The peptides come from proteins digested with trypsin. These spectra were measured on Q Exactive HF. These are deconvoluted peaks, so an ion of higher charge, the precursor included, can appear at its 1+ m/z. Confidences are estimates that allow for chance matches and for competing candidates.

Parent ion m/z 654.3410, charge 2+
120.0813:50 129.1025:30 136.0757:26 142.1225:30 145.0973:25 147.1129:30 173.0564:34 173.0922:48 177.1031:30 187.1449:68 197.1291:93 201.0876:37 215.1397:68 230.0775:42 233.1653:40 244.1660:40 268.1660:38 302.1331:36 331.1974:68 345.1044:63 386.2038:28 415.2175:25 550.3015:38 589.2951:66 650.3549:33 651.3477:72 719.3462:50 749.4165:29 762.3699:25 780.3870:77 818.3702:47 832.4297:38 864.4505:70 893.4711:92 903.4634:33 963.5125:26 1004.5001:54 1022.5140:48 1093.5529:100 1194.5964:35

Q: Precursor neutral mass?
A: (m/z − 1.00728) × 2 = 1306.667 Da.

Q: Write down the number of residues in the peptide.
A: It has 11 residues.

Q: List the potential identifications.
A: ITAELETFQQK, 90%

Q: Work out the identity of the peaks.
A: y1 at 147.1129; y4 at 550.3015; y5 at 651.3477; y6 at 780.3870; y7 at 893.4711; y8 at 1022.5140; y9 at 1093.5529; y10 at 1194.5964; b2 at 215.1397; b4 at 415.2175; y1-H2O at 129.1025; y3-NH3 at 386.2038; y6-H2O at 762.3699; y8-H2O at 1004.5001; y10-NH3(2+) at 589.2951; b2-H2O at 197.1291; b3-H2O at 268.1660; a2 at 187.1449; int. TA-CO at 145.0973; int. TA at 173.0922; int. AE at 201.0876; int. TAE at 302.1331; immonium F at 120.0813

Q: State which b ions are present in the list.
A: b2 and b4.

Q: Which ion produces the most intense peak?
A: At m/z 1093.5529: y9, corresponding to the last 9 residues (AELETFQQK), charge 1+.

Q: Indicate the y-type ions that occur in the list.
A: y1, y4, y5, y6, y7, y8, y9 and y10.